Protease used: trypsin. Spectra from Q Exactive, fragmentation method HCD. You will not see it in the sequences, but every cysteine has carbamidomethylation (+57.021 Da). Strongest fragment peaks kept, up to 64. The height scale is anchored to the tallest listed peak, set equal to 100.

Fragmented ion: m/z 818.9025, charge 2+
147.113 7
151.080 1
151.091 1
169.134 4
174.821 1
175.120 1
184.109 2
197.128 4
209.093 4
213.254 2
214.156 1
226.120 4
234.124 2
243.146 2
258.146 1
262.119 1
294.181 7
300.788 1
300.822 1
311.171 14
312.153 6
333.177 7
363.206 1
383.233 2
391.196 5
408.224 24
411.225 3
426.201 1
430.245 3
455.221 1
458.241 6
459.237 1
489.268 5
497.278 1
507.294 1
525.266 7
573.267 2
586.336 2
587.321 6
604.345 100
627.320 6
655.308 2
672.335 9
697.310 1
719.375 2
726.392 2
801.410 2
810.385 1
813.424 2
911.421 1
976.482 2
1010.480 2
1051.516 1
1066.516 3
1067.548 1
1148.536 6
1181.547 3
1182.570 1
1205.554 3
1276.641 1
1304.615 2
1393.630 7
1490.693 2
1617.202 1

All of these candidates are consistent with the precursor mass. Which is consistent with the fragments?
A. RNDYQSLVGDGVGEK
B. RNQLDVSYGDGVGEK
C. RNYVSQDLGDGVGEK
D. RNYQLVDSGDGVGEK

Choose B, RNQLDVSYGDGVGEK. The number of matched b and y ions is 8 for A, 13 for B, 8 for C and 8 for D.

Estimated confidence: 99%
What each peak is:
- y1, 147.113
- y2-H2O, 258.146
- y3, 333.177
- y5, 489.268
- b5, 627.320
- b6, 726.392
- prec-NH3²⁺, 810.385
- b7, 813.424
- y9, 911.421
- b8, 976.482
- y10, 1010.480
- b10, 1148.536
- b11, 1205.554
- b12, 1304.615
- b14, 1490.693